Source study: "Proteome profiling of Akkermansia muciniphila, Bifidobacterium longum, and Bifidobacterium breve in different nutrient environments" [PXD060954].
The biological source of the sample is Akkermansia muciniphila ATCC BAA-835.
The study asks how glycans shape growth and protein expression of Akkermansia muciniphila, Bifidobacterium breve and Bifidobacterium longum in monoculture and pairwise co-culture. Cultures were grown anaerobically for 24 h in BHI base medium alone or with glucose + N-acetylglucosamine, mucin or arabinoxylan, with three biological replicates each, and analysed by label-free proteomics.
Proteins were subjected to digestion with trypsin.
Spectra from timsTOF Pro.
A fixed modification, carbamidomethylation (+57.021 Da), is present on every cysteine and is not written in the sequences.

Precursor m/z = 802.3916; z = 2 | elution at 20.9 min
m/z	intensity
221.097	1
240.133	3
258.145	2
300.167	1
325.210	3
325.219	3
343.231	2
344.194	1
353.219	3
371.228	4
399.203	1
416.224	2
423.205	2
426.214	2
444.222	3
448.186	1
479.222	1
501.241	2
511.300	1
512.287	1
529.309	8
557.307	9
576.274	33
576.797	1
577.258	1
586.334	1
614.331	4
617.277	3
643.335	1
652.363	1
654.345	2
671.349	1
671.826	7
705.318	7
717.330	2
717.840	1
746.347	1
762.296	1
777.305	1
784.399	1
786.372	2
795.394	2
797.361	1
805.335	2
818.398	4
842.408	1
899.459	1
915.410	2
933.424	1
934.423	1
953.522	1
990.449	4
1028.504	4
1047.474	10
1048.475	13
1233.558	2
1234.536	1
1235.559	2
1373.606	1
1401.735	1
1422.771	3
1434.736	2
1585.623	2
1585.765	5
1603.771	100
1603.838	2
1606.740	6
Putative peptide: IGSLWGGDLEPGGW[+31.9898]K
How sure: 85%
Next best: n/a
Molecular formula: C73H106N18O23 | Calculated mass: 1602.7678 Da | Error: +0.5 ppm | Explained intensity: 76% | Bonds covered: 10 of 14 | Protein's organism: Akkermansia muciniphila | Neutral mass: 1602.769 Da
Annotated peaks: y4 = 479.222; y5 = 576.274; y6 = 705.318; y7 = 818.398; y8 = 933.424; y9 = 990.449; y10 = 1047.474; y11 = 1233.558; y11(2+) = 617.277; y13(2+) = 717.330; b3 = 258.145; b4 = 371.228; b5 = 557.307; b6 = 614.331; b7 = 671.349; b8 = 786.372; b9 = 899.459; b10 = 1028.504; y8-H2O = 915.410; b3-H2O = 240.133; b4-H2O = 353.219; a4 = 343.231; a5 = 529.309; a6 = 586.334; p = 1603.771; internal GSLW = 444.222; y8 isotope = 934.423; y10 isotope = 1048.475